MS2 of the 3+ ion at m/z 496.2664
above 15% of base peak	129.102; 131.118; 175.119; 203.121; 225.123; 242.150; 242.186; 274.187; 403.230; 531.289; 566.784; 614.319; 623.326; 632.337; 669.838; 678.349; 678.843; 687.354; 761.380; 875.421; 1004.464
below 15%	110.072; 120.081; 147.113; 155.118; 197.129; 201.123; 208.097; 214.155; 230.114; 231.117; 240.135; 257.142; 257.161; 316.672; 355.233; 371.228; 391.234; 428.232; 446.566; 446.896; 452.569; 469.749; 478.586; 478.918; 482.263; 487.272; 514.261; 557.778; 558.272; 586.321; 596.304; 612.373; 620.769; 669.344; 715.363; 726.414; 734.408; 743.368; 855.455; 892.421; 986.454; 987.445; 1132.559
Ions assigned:
| m/z | ion |
|---|---|
| 175.12 | y1 |
| 274.19 | y2 |
| 403.23 | y3 |
| 531.29 | y4 |
| 632.34 | y5 |
| 316.67 | y5²⁺ |
| 761.38 | y6 |
| 875.42 | y7 |
| 1004.46 | y8 |
| 1132.56 | y9 |
| 566.78 | y9²⁺ |
| 623.33 | y10²⁺ |
| 687.35 | y11²⁺ |
| 242.15 | b2 |
| 355.23 | b3 |
| 612.37 | b5 |
| 726.41 | b6 |
| 855.46 | b7 |
| 428.23 | b7²⁺ |
| 257.16 | y2-NH3 |
| 514.26 | y4-NH3 |
| 257.14 | y4-H2O²⁺ |
| 743.37 | y6-H2O |
| 986.45 | y8-H2O |
| 987.45 | y8-NH3 |
| 557.78 | y9-H2O²⁺ |
| 558.27 | y9-NH3²⁺ |
| 678.35 | y11-H2O²⁺ |
| 678.84 | y11-NH3²⁺ |
| 225.12 | b2-NH3 |
| 469.75 | b8-H2O²⁺ |
| 214.16 | a2 |
| 230.11 | int(TQ) |
| 242.19 | int(LK) |
| 371.23 | int(LKE) |
Possible identities:
#1 LQLKENETQEVR | confident, 99%
Modified residues: none
Precursor error: -0.9 ppm
Share of listed intensity explained: 70%
Protein's organism: Drosophila melanogaster
Observed mass: 1485.777 Da
Order not fixed by the main ion series: none

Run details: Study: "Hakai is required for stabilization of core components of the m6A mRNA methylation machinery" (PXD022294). Species sampled: Drosophila melanogaster. Sample conditions: strain: S2R+; material: cells; genotype: control knockdown (lacZ dsRNA). Proteolytic enzyme: trypsin. The instrument was Q Exactive Plus, and the fragmentation method was HCD.